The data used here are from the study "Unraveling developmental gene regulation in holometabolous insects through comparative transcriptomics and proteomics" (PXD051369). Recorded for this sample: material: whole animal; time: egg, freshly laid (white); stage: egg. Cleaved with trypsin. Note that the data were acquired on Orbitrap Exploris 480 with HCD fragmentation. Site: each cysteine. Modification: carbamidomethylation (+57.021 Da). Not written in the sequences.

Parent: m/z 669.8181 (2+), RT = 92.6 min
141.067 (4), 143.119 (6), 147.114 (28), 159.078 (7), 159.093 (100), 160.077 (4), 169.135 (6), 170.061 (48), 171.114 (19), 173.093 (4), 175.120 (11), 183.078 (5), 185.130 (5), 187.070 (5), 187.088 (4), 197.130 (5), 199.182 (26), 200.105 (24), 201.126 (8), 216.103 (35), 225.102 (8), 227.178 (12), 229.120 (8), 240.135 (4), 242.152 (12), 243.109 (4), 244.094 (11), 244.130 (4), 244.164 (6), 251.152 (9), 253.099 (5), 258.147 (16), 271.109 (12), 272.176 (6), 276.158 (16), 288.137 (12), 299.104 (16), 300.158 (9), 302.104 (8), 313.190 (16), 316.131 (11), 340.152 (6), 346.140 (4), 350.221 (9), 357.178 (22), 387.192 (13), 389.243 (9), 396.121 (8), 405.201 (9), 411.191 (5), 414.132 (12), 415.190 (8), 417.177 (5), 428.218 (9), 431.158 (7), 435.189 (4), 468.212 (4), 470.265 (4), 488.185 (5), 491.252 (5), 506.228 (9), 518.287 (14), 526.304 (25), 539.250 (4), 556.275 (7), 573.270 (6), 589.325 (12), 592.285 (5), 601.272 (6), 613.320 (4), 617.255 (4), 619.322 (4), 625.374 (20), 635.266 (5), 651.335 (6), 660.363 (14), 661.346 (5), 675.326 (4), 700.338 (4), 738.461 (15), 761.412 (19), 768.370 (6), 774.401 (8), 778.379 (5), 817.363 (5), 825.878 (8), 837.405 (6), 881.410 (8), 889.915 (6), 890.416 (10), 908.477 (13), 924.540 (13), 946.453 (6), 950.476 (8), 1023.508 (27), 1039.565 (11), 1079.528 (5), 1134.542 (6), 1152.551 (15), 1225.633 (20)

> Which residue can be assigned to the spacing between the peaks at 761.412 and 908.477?
For a gap of 147.065, the match is phenylalanine (F), with residue mass 147.068.

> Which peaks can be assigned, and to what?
[(147.11, "y1"), (276.16, "y2"), (405.20, "y3"), (518.29, "y4"), (589.33, "y5"), (660.36, "y6"), (761.41, "y7"), (908.48, "y8"), (1023.51, "y9"), (1152.55, "y10"), (316.13, "b2"), (431.16, "b3"), (258.15, "y2-H2O"), (387.19, "y3-H2O"), (1134.54, "y10-H2O"), (288.14, "a2"), (244.13, "TAA internal"), (435.19, "DFTA internal"), (159.09, "immonium W")]

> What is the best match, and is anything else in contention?
* WEDFTAALEEK - 99%
Another precursor seems to contribute: IGEDWIVHLEK (2+, m/z 669.86): b2 171.11, b3 300.16, y3 389.24, y4 526.30, y5 625.37, y6 738.46, y7 924.54, b8 950.48, y8 1039.57, y10 1225.63